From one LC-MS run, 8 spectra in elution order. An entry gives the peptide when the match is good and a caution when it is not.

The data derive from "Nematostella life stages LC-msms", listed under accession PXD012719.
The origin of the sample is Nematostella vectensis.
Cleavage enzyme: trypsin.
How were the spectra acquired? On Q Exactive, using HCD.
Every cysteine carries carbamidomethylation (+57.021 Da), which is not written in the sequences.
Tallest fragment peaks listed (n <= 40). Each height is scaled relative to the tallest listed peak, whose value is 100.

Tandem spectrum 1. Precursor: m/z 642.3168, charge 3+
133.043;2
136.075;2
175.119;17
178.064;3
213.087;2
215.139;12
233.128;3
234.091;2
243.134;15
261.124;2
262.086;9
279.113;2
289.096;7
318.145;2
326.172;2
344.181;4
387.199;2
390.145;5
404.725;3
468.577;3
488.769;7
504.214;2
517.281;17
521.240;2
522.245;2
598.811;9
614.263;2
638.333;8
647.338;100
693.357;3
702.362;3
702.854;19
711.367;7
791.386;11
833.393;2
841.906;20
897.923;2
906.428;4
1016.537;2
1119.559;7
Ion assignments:
m/z 175.119: y1
m/z 387.199: y3
m/z 404.725: y7(2+)
m/z 488.769: y9(2+)
m/z 517.281: y10(2+)
m/z 598.811: y11(2+)
m/z 647.338: y12(2+)
m/z 711.367: y13(2+)
m/z 791.386: y14(2+)
m/z 841.906: y15(2+)
m/z 906.428: y16(2+)
m/z 243.134: b2
m/z 344.181: b3
m/z 504.214: b4
m/z 638.333: y12-H2O(2+)
m/z 702.362: y13-H2O(2+)
m/z 702.854: y13-NH3(2+)
m/z 833.393: y15-NH3(2+)
m/z 897.923: y16-NH3(2+)
m/z 326.172: b3-H2O
m/z 614.263: b5-H2O
m/z 215.139: a2
m/z 213.087: PD internal
m/z 233.128: PY-CO internal
m/z 234.091: TC-CO internal
m/z 261.124: PY internal
m/z 262.086: TC internal
m/z 289.096: CQ internal
m/z 318.145: PYG internal
m/z 390.145: TCQ internal
m/z 133.043: C(cam) immonium
m/z 136.075: Y immonium
Candidate: LETCQPYGPAPAPRPDR (confidence 75%)

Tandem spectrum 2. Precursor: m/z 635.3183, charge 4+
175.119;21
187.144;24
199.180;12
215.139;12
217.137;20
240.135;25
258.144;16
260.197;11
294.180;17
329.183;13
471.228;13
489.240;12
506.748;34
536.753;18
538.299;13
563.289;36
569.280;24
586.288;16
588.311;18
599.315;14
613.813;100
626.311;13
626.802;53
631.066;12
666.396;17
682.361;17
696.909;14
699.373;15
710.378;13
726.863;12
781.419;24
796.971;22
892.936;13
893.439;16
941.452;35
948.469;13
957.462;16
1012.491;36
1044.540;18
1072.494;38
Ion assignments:
m/z 781.419: y6
m/z 726.863: y11(2+)
m/z 892.936: y14(2+)
m/z 569.280: b5
m/z 682.361: b6
m/z 586.288: b15(3+)
m/z 893.439: y14(2+)+i
Candidate: NSRPNIANAFHYQDKYDLKDK with an M+1 precursor (confidence 75%)

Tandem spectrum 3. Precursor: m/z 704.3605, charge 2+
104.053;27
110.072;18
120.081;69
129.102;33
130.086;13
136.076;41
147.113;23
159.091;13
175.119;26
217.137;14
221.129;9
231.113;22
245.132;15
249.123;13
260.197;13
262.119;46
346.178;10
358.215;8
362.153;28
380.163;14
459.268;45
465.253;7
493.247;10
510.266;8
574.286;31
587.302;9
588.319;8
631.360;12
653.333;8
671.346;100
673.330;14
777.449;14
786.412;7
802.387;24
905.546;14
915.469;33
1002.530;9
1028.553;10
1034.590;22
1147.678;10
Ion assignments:
m/z 175.119: y1
m/z 459.268: y4
m/z 671.346: y6
m/z 802.387: y7
m/z 915.469: y8
m/z 1028.553: y9
m/z 249.123: b2
m/z 380.163: b3
m/z 493.247: b4
m/z 231.113: b2-H2O
m/z 362.153: b3-H2O
m/z 588.319: b5-H2O
m/z 221.129: a2
m/z 465.253: a4
m/z 217.137: ML-CO internal
m/z 245.132: ML internal
m/z 346.178: TML internal
m/z 358.215: MLL internal
m/z 104.053: M immonium
m/z 120.081: F immonium
Candidate: FTMLLMPN[+0.9840]GNIR (confidence 99%)
Protein: Peptidase M24 domain-containing protein (NEMVEDRAFT_v1g171629, A7SKM1); Location: 324-335

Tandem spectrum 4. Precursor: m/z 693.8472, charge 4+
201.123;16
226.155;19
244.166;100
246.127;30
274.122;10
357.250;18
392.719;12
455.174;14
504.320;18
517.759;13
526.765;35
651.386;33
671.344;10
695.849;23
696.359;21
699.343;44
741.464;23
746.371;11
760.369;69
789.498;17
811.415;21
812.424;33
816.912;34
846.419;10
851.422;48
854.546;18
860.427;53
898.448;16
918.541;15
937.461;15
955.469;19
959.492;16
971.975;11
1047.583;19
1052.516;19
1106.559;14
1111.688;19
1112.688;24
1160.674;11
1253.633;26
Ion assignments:
m/z 244.166: y2
m/z 357.250: y3
m/z 504.320: y4
m/z 651.386: y5
m/z 811.415: y6
m/z 898.448: y7
m/z 955.469: y8
m/z 1052.516: y9
m/z 526.765: y9(2+)
m/z 699.343: b6
m/z 812.424: b7
m/z 959.492: b8
m/z 1106.559: b9
m/z 1253.633: b10
m/z 695.849: b11(2+)
m/z 760.369: b12(2+)
m/z 816.912: b13(2+)
m/z 860.427: b14(2+)
m/z 937.461: b16(2+)
m/z 226.155: y2-H2O
m/z 517.759: y9-H2O(2+)
m/z 851.422: b14-H2O(2+)
m/z 971.975: b17-H2O(2+)
m/z 671.344: a6
m/z 201.123: LS internal
m/z 455.174: CFF internal
Candidate: IGRDQELFFFHELSPGSCFFLPK with an M+1 precursor (confidence 99%)
Protein: threonine--tRNA ligase (NEMVEDRAFT_v1g219591, A7SYN6); Location: 162-184

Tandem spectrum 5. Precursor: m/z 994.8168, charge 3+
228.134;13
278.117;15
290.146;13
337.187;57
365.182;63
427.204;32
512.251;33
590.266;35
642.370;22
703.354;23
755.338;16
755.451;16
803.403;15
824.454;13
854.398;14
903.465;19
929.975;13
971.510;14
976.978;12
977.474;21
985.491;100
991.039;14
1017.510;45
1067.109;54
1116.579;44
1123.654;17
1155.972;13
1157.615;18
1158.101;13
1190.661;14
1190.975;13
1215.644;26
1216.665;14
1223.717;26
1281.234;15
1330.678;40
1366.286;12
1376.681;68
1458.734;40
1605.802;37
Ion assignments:
m/z 642.370: y6
m/z 755.451: y7
m/z 1376.681: y12
Candidate: TENCYPLVVASDAAIPFMMDIPGKGQR with an M+2 precursor (confidence 55%)

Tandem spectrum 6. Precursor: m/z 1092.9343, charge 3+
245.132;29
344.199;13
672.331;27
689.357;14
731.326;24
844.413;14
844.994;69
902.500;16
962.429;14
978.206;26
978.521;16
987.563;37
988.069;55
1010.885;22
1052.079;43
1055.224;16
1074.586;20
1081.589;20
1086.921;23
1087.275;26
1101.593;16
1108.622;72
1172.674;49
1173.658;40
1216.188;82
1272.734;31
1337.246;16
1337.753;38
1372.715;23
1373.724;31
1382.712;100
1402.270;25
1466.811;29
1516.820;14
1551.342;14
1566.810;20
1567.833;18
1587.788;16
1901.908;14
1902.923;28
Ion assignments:
m/z 1074.586: y10
m/z 844.994: y15(2+)
m/z 902.500: y16(2+)
m/z 987.563: y18(2+)
m/z 1052.079: y19(2+)
m/z 1108.622: y20(2+)
m/z 1172.674: y21(2+)
m/z 1216.188: y22(2+)
m/z 1272.734: y23(2+)
m/z 1337.246: y24(2+)
m/z 1010.885: y27(3+)
m/z 245.132: b2
m/z 344.199: b3
m/z 731.326: b6
m/z 844.413: b7
m/z 988.069: y18(2+)+i
m/z 1337.753: y24(2+)+i
Candidate: LMVEEELSKIEGLDFVIVRPAIVYGLADR with an M+2 precursor (confidence 90%)
Protein: NAD-dependent epimerase/dehydratase domain-containing protein (NEMVEDRAFT_v1g182064, A7RUD0); Location: 157-185

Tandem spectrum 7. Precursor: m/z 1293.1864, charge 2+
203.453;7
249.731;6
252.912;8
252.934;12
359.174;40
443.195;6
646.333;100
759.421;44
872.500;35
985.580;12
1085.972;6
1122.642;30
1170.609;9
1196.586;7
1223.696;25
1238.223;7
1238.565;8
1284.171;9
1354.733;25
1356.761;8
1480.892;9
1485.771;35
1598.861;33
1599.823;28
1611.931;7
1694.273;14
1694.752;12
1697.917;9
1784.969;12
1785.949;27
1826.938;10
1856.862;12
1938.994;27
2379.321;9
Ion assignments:
m/z 646.333: y6
m/z 759.421: y7
m/z 872.500: y8
m/z 985.580: y9
m/z 1122.642: y10
m/z 1223.696: y11
m/z 1354.733: y12
m/z 1485.771: y13
m/z 1598.861: y14
m/z 1697.917: y15
m/z 1784.969: y16
m/z 1170.609: y21(2+)
m/z 359.174: b3
m/z 1938.994: b17
m/z 1284.171: precursor-NH3(2+)
Candidate: MINVNDLSVIMMTHIILPGMVSR with an M+1 precursor (confidence 98%)
Protein: Uncharacterized protein (NEMVEDRAFT_v1g104066, A7S4A6); Location: 107-129

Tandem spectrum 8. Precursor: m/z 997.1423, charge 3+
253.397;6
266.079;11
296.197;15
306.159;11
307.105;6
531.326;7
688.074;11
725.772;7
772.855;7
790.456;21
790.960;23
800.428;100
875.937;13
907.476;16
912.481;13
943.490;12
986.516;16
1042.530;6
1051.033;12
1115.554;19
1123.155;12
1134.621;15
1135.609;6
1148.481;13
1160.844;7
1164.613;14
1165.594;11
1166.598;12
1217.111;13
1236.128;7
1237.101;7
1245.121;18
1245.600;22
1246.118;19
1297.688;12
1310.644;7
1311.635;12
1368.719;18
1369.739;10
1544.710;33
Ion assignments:
m/z 1148.481: y8
m/z 1544.710: y11
m/z 772.855: y11(2+)
Candidate: SLVENAEPAWFTVPWLTCECFLYR with an M+1 precursor (confidence 50%)